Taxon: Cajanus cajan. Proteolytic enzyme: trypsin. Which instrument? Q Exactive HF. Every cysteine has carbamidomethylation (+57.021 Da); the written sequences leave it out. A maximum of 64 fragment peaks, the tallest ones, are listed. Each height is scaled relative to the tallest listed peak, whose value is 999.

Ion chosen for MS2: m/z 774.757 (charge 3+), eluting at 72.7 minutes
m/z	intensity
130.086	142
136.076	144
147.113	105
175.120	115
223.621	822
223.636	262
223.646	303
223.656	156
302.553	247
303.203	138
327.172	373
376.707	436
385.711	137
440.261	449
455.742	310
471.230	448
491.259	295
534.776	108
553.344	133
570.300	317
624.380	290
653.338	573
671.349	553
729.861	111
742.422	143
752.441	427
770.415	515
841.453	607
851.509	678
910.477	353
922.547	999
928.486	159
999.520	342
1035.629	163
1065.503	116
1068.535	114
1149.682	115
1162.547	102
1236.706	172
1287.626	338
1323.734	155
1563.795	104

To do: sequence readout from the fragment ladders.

Converting the precursor at m/z 774.757 (3+) to neutral mass gives 2321.249 Da.

y ions, from the C-terminus, starting at water plus a proton (19.018):
y1 147.113: +128.095 = K
y ion 303.203: +156.090 = a gap that fits R, or G + V (order open)
y ion 440.261: +137.058 = H
y ion 553.344: +113.083 = L/I
y ion 624.380: +71.036 = A
y ion 752.441: +128.061 = Q
y ion 851.509: +99.068 = V
y ion 922.547: +71.038 = A
y ion 1035.629: +113.082 = L/I
y ion 1149.682: +114.053 = N
y ion 1236.706: +87.024 = S
y ion 1323.734: +87.028 = S
Final y -> MH+: 998.52 = an unassigned stretch

b series | from N-terminus | start H+ (1.007):
b ion 471.230: +470.223 = an unassigned stretch
b ion 570.300: +99.070 = V
b ion 671.349: +101.049 = T
b ion 770.415: +99.066 = V
b ion 841.453: +71.038 = A
b ion 928.486: +87.033 = S
b ion 999.520: +71.034 = A
b ion 1287.626: +288.106 = a gap that fits C(+57.02) + K, or C(+57.02) + Q (order open)

Sequence with mass gaps: [gap 470.223]VTVASASSNLAVQALH[gap 156.090]K. L stands for leucine or isoleucine, which have the same mass.

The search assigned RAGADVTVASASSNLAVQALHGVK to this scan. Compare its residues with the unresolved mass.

RAGAD accounts for the 470.223 gap (calc. 470.224).
GV accounts for the 156.090 gap (calc. 156.090).
The peptide's calculated mass is 2321.245 Da.

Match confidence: confident
Fragment assignments: 130.09 is y1-NH3, 147.11 is y1, 303.20 is y3, 327.17 is b7-H2O++, 376.71 is b8-H2O++, 385.71 is b8++, 440.26 is y4, 455.74 is b10-H2O++, 471.23 is b5, 491.26 is b11-H2O++, 534.78 is b12-H2O++, 553.34 is y5, 570.30 is b6, 624.38 is y6, 653.34 is b7-H2O, 671.35 is b7, 742.42 is a8, 752.44 is y7, 770.42 is b8, 841.45 is b9, 851.51 is y8, 910.48 is b10-H2O, 922.55 is y9, 928.49 is b10, 999.52 is b11, 1035.63 is y10, 1068.54 is b12-H2O, 1149.68 is y11, 1236.71 is y12, 1287.63 is b14, 1323.73 is y13